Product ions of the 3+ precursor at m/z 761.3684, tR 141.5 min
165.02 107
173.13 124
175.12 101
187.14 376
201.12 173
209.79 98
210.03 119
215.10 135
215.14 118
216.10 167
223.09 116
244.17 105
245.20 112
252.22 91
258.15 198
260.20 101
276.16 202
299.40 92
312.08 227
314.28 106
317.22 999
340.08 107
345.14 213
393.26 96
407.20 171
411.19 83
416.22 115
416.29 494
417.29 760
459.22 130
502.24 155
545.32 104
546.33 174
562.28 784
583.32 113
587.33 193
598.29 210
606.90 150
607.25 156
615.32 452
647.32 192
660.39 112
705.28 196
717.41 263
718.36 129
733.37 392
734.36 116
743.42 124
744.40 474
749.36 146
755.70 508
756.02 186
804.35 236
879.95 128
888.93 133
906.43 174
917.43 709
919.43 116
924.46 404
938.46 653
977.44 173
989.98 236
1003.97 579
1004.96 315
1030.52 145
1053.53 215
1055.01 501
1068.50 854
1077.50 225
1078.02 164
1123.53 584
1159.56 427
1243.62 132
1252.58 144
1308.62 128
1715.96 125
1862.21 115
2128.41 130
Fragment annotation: y2 +EK = 276.16 | y3 +M = 407.20 | y9 = 1123.53 | y9(2+) = 562.28 | y10 +E = 1252.58 | b6 = 705.28 | b7 +V = 804.35 | b8 +L = 917.43 | b8(2+) = 459.22 | b9 +L = 1030.52 | b10 +E = 1159.56 | b15(2+) = 888.93 | b16(2+) +V = 938.46 | b17(2+) +M = 1003.97 | b18(2+) +E = 1068.50 | y2-18 = 258.15 | precursor-17(3+) = 755.70
Assignment: MC(cam)ARADVLLEPFRC(cam)GVMEK
Estimated probability: 0.99
Molecular formula: C96H160N28O28S4
Mass error: -0.3 ppm
Intensity explained: 35%
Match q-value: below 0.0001
Source protein: Alpha-methylacyl-CoA racemase (Amacr, O09174)
Residues: 68-86
Precursor neutral mass: 2281.083 Da
Residues the ladder does not order: M1-D6, P11-G15

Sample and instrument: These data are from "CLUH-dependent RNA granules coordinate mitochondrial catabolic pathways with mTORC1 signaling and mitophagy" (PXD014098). Sample species: Mus musculus. Sample conditions: material: primary hepatocytes; genotype: liver-specific Cluh knockout. Protease: trypsin. Spectra were acquired by HCD fragmentation; the instrument was Q Exactive.